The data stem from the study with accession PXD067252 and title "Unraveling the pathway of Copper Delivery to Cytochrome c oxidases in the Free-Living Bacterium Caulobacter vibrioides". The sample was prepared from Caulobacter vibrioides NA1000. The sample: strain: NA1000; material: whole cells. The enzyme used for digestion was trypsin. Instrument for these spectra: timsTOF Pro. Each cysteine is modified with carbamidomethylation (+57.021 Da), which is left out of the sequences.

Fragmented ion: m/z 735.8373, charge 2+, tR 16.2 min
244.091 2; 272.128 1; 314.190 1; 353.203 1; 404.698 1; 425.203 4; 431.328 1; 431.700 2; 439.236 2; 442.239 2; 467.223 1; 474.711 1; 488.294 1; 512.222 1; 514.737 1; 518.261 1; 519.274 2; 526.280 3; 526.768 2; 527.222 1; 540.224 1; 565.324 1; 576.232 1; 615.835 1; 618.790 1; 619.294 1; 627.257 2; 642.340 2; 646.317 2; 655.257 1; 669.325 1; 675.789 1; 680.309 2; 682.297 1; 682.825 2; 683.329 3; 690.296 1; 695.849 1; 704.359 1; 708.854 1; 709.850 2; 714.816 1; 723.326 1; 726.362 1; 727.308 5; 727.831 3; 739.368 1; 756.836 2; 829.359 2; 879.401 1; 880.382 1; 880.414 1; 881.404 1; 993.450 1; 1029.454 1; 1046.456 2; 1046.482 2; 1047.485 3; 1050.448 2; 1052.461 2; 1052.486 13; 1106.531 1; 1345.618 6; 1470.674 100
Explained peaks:
m/z 425.203: y(3) +YDK
m/z 540.224: y(4) +D
m/z 627.257: y(5) +S
m/z 829.359: y(7) +TT
m/z 1046.482: b(9)
m/z 1029.454: b(9)-NH3
m/z 514.737: b(9)-H2O^2+
m/z 1470.674: precursor
m/z 1047.485: b(9) isotope
Leading candidate: RQIEDTTSDYDK
ID confidence: fairly high, 90%
Elemental formula: C60H95N17O26
Precursor mass error: -2.3 ppm
Intensity explained: 54%
From protein: Chaperonin GroEL (groEL, B8H163)
Residues: 351-362
Taxon: Caulobacter vibrioides
Neutral mass: 1469.660 Da
Order not fixed by the main ion series: R1-D5, Y10-K12